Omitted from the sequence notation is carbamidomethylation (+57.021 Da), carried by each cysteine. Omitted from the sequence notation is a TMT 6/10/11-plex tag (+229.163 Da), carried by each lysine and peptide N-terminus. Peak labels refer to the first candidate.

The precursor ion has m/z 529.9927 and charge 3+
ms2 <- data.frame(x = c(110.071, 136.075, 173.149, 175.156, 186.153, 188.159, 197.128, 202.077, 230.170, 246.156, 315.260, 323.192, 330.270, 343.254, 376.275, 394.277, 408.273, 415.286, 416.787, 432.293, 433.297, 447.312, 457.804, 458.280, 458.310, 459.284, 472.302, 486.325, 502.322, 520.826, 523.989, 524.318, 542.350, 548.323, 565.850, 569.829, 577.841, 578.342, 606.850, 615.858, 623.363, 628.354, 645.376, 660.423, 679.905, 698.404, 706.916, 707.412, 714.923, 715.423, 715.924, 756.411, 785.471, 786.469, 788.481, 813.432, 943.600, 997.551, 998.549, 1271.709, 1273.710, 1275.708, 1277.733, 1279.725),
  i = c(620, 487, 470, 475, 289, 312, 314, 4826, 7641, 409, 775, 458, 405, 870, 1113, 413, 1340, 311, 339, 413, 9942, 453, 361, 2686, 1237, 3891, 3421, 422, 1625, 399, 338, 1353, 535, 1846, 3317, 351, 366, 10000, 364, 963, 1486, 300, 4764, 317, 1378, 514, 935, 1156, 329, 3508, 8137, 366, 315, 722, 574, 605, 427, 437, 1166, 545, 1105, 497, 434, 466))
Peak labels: 376.275: y1 | 433.297: y2 | 548.323: y3 | 645.376: y4 | 323.192: y4^2 | 565.850: y6^2 | 623.363: y7^2 | 343.254: b1 | 458.280: b2 | 408.273: b3^2 | 943.600: b4 | 472.302: b4^2 | 520.826: b5^2 | 578.342: b6^2 | 606.850: b7^2 | 415.286: y2-H2O | 628.354: y4-NH3 | 756.411: y5-NH3 | 569.829: b6-NH3^2 | 315.260: a1 | 523.989: p-H2O^3 | 524.318: p-NH3^3 | 486.325: int KQ | 698.404: int DKQP | 230.170: intact tag
Candidate sequences:
1. IDKQPN(+0.98)GK, probability 99%
Chemical formula: C62[13C]12H125N14[15N]3O20
Precursor mass error: -2.4 ppm
Share of listed intensity explained: 57%
Cleavages seen: 7 of 7
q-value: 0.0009
Order not shown by the fragments: none

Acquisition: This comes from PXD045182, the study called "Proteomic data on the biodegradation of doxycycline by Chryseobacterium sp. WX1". Species sampled: Chryseobacterium sp. P567. Experimental condition: strain: WX1; material: cells; time: 24 h; medium: doxycycline degradation medium. Proteins were digested with trypsin. Instrument: Orbitrap Exploris 480; fragmentation: HCD.